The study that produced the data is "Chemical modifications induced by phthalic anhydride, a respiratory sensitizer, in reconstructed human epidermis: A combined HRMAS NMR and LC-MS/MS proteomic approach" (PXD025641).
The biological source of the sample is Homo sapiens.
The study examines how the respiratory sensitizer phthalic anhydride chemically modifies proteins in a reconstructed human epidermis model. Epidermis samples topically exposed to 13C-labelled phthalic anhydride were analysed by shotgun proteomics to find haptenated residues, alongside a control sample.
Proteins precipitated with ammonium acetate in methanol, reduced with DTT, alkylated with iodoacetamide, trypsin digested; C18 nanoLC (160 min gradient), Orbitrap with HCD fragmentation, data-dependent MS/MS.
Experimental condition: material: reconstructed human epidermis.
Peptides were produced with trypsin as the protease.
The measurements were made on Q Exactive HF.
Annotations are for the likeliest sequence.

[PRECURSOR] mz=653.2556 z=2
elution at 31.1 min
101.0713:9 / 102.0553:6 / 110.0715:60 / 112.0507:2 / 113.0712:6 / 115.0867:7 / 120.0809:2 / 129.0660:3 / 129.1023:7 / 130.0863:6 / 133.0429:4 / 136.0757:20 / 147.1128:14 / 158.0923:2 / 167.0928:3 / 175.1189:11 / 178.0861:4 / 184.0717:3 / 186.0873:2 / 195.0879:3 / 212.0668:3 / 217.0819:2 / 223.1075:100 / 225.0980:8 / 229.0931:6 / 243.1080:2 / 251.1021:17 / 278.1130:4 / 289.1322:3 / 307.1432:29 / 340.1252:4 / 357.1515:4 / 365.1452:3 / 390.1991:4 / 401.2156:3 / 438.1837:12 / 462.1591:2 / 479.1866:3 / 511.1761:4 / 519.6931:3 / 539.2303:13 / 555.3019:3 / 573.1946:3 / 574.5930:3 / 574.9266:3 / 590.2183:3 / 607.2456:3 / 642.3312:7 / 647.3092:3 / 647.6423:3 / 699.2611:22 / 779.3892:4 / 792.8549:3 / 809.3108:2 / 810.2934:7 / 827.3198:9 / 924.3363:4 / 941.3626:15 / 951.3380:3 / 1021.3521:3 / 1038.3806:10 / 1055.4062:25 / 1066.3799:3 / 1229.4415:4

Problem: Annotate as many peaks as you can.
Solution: y1 147.1128, y2 307.1432, y3 438.1837, y4 539.2303, y5 699.2611, y6 827.3198, y7 941.3626, y8 1055.4062, b2 251.1021, b3 365.1452, b4 479.1866, b5 607.2456, y1-H2O 129.1023, y1-NH3 130.0863, y2-H2O 289.1322, y6-H2O 809.3108, y6-NH3 810.2934, y7-NH3 924.3363, y8-NH3 1038.3806, y8-NH3²⁺ 519.6931, b4-NH3 462.1591, b5-NH3 590.2183, a2 223.1075, int(NN) 229.0931, int(NQ) 243.1080, int(YN) 278.1130, int(NNQ) 357.1515, Q immonium 101.0713, C(cam) immonium 133.0429, Y immonium 136.0757

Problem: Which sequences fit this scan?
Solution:
1) SYNNQC[Carbamidomethyl]TMC[Carbamidomethyl]K: 99%

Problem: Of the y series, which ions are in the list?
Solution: y1, y2, y3, y4, y5, y6, y7 and y8.

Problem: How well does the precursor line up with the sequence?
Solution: Against the calculated m/z of 653.2547, the error is +1.4 ppm.